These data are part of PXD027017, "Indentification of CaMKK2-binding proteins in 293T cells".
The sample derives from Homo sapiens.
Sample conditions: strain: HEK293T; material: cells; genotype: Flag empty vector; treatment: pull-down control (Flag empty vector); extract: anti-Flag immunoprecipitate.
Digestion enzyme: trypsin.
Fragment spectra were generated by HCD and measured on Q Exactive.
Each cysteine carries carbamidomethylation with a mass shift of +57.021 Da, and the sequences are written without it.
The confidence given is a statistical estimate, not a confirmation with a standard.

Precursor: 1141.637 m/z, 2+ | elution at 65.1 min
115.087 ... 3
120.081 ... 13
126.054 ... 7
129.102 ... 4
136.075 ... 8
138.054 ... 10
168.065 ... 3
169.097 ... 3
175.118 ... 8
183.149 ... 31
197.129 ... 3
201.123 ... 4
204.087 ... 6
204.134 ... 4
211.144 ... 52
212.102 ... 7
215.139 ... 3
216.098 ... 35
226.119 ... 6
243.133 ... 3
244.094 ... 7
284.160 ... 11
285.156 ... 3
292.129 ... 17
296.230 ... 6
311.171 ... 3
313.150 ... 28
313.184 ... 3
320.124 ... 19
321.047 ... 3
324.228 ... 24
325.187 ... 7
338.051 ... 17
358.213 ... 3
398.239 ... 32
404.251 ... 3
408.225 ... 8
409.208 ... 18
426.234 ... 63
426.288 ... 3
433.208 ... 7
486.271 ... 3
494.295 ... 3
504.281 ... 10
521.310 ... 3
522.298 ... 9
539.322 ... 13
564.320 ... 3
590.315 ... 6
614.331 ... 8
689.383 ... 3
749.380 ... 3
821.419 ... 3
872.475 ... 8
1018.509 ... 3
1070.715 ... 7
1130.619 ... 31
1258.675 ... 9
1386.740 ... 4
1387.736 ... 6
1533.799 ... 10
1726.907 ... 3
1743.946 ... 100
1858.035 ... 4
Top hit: TNPLIPLFQQPLVQEIFER
ID confidence: 0.99
Molecular formula: C107H168N26O29 | Monoisotopic mass: 2281.2471 Da | Intensity explained: 75% | Source protein: TBC1 domain family member 22B (TBC1D22B, Q9NU19)
Fragment matches: 120.081 (immonium F) | 175.118 (y1) | 183.149 (internal PL-CO) | 211.144 (internal PL) | 212.102 (internal NP) | 215.139 (internal EI-CO) | 216.098 (b2) | 226.119 (internal QP) | 243.133 (internal EI) | 285.156 (a3) | 313.150 (b3) | 324.228 (internal PLI) | 325.187 (internal NPL) | 358.213 (internal PLF) | 398.239 (a4) | 408.225 (b4-H2O) | 409.208 (b4-NH3) | 426.234 (b4) | 486.271 (internal PLFQ) | 521.310 (b5-H2O) | 522.298 (b5-NH3) | 539.322 (b5) | 564.320 (y4) | 614.331 (internal PLFQQ) | 821.419 (y6) | 872.475 (y14++) | 1130.619 (y9) | 1258.675 (y10) | 1386.740 (y11) | 1387.736 (y11 isotope) | 1533.799 (y12) | 1726.907 (y14-NH3) | 1743.946 (y14)